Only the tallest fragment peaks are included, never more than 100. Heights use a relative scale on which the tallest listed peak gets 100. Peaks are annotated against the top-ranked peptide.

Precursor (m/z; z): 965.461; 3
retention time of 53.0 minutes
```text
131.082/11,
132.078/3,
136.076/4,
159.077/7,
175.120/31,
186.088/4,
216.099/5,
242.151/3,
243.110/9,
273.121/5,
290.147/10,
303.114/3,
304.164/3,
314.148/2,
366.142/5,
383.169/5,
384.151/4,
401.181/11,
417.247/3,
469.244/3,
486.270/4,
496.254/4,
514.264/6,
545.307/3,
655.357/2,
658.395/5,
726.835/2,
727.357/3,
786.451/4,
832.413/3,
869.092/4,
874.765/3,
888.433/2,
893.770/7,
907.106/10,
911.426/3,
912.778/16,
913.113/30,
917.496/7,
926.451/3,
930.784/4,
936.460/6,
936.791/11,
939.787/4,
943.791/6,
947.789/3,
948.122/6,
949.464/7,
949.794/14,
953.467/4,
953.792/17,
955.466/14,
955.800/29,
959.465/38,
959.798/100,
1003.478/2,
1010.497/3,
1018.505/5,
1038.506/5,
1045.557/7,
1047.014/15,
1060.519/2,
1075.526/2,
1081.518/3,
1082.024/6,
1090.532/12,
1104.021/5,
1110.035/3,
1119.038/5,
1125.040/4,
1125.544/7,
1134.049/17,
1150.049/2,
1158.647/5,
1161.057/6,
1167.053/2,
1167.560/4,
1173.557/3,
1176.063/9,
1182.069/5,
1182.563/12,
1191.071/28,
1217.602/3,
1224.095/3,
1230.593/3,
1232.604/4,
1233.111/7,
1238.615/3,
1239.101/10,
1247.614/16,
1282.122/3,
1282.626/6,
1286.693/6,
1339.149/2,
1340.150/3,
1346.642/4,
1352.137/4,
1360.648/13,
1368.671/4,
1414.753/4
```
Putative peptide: unidentified
Neutral mass: 2893.361 Da

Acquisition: The protein sample was treated with trypsin for digestion. MS2 spectra: HCD, acquired on Orbitrap Exploris 480.